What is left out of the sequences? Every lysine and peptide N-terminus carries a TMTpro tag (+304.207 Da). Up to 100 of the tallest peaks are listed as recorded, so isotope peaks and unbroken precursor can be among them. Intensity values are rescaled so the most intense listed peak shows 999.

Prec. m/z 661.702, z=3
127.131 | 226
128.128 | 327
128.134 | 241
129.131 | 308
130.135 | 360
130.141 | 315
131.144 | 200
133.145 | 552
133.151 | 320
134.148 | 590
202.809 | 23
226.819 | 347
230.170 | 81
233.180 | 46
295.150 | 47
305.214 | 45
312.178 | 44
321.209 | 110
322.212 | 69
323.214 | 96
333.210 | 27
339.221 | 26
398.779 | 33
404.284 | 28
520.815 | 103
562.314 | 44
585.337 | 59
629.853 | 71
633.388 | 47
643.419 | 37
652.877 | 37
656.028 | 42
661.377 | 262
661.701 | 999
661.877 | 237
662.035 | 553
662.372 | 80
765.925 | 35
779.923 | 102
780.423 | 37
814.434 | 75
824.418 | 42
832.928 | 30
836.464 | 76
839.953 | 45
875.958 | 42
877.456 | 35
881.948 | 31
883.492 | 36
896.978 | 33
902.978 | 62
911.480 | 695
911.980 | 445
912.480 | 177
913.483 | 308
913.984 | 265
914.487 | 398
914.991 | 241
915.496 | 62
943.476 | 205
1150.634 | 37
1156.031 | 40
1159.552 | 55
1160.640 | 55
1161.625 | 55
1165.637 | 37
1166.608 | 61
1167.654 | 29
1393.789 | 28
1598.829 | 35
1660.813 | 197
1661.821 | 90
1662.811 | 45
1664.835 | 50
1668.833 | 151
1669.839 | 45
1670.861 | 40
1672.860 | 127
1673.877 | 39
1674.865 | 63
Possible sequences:
* SKTDEFNQLHR 0.98
Monoisotopic mass: 1982.0831 Da
Intensity explained: 51%
Bond coverage: 5 of 10
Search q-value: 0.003
Protein: Uncharacterized protein (Bd0641, Q6MQ44)
Location: 365-375
Species: Bdellovibrio bacteriovorus
Measured neutral mass: 1982.084 Da
Residues the ladder does not order: S1-K2, T3-D4, F6-Q8, H10-R11
Annotated peaks: 661.701 prec(3+); 134.148 tag reporter; 662.035 prec(3+) 13C; 133.145 tag reporter; 130.135 tag reporter; 128.128 tag reporter; 133.151 tag reporter; 130.141 tag reporter; 129.131 tag reporter; 128.134 tag reporter; 127.131 tag reporter; 943.476 y7; 131.144 tag reporter; 520.815 b4(2+); 779.923 b8(2+); 662.372 prec(3+) 13C2; 836.464 b9(2+); 814.434 y6; 585.337 b5(2+); 1159.552 y9; 295.150 y2-NH3; 305.214 whole tag; 312.178 y2; 656.028 prec-NH3(3+); 780.423 b8(2+) 13C

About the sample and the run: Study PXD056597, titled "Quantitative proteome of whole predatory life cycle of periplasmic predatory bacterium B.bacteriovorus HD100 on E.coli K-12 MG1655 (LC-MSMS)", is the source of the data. In terms of species, the sample is from Bdellovibrio bacteriovorus HD100. Experimental condition: strain: HD100 and K-12 MG1655; material: cell pellet; genotype: wild type; medium: Ca/HEPES buffer. The enzyme used for digestion was trypsin. Spectra were acquired on Orbitrap Fusion Lumos.